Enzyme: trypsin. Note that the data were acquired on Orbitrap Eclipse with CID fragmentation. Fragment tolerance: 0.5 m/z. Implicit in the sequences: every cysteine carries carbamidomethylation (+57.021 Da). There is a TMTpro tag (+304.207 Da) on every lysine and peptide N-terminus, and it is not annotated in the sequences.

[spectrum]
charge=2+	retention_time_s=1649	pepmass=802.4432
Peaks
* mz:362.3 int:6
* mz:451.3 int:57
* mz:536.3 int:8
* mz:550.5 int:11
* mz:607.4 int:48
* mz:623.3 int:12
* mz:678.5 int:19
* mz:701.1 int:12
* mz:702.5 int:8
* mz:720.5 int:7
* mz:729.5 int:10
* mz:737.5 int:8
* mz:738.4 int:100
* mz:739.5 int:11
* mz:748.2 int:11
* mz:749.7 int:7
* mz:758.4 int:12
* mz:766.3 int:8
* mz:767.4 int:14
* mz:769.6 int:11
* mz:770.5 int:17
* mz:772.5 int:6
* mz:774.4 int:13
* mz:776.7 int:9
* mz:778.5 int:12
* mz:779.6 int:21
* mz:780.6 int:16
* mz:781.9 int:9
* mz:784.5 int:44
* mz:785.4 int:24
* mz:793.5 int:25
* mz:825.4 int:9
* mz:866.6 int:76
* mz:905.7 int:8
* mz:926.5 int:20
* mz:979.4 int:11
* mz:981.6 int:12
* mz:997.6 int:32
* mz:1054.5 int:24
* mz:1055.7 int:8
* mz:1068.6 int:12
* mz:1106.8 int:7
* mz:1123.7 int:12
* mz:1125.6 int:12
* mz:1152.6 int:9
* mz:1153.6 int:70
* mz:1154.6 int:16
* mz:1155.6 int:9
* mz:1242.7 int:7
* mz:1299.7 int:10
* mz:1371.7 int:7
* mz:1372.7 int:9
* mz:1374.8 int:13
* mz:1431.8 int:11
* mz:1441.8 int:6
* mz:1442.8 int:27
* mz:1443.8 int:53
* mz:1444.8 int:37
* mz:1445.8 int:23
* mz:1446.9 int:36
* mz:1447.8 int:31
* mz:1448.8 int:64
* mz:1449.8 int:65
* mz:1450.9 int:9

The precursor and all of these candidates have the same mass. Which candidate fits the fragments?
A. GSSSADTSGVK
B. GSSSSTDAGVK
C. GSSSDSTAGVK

Result: C, GSSSDSTAGVK. Count the b and y ions that match: 13 for A, 16 for B and 19 for C.

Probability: 99%
Peak assignments: b5 738.4, y6 866.6, b10 1153.6, y1 451.3, y3 607.4, b8 997.6, precursor-H2O^2 793.5, b9 1054.5, y5 779.6, b7 926.5, y4 678.5, b10+i 1154.6, y7 981.6, b4 623.3, y8 1068.6, b5+i 739.5, b8-H2O 979.4, y2 550.5, b6 825.4, y9 1155.6, b3 536.3, b9+i 1055.7, b5-H2O 720.5, y10 1242.7, b1 362.3